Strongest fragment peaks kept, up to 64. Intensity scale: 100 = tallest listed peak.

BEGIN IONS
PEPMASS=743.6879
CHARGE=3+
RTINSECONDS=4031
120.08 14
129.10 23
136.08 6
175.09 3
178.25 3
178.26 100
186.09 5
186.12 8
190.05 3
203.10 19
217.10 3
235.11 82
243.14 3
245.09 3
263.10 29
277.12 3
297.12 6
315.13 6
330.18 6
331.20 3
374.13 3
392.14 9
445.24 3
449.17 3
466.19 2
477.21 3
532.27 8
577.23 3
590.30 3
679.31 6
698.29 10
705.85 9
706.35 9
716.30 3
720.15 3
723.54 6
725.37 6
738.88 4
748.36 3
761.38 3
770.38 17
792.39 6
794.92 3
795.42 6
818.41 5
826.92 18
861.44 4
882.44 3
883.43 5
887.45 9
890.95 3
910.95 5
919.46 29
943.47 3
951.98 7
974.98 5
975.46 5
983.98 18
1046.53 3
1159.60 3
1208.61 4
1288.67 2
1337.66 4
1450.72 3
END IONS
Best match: DFEGQLESDRFLLM(+15.99)SGGKPS (0.99)
Molecular formula: C96H149N25O34S; Theoretical neutral mass: 2228.0419 Da; Cleavages seen: 12 of 19; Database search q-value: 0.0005; Source protein: Reelin (RELN, P78509); Location: 2172-2191; Neutral mass: 2228.042 Da
Fragment assignments: Imm-F (120.08); int GQ (186.09); int GK (186.12); y2 (203.10); a2 (235.11); int GGK (243.14); b2-H2O (245.09); b2 (263.10); int FE (277.12); int EGQ-H2O (297.12); int EGQ (315.13); int SGGK (330.18); y3 (331.20); b3-H2O (374.13); b3 (392.14); y5 (445.24); b4 (449.17); y6 (532.27); b5 (577.23); y7 (679.31); y13++ (705.85); y13++ isotope (706.35); y14-H2O++ (761.38); y14++ (770.38); y8 (792.39); y15-CH4SO++ (794.92); y15++ (826.92); y17-CH4SO++ (887.45); y16++ (890.95); y17-NH3++ (910.95); y17++ (919.46); y18-CH4SO++ (951.98); y18-H2O++ (974.98); y18-NH3++ (975.46); y18++ (983.98)

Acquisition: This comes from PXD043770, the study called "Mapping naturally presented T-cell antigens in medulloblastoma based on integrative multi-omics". Sample organism: Homo sapiens. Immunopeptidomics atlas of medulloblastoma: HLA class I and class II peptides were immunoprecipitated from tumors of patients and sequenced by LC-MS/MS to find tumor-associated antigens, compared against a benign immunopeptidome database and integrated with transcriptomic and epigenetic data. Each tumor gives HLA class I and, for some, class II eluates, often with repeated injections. Sample details: material: brain tumor tissue; clinical group: medulloblastoma; extract: HLA class II immunoprecipitation (Tü39 and L243). These are peptides measured without any protease digest. Data were collected with HCD fragmentation on Orbitrap Fusion Lumos.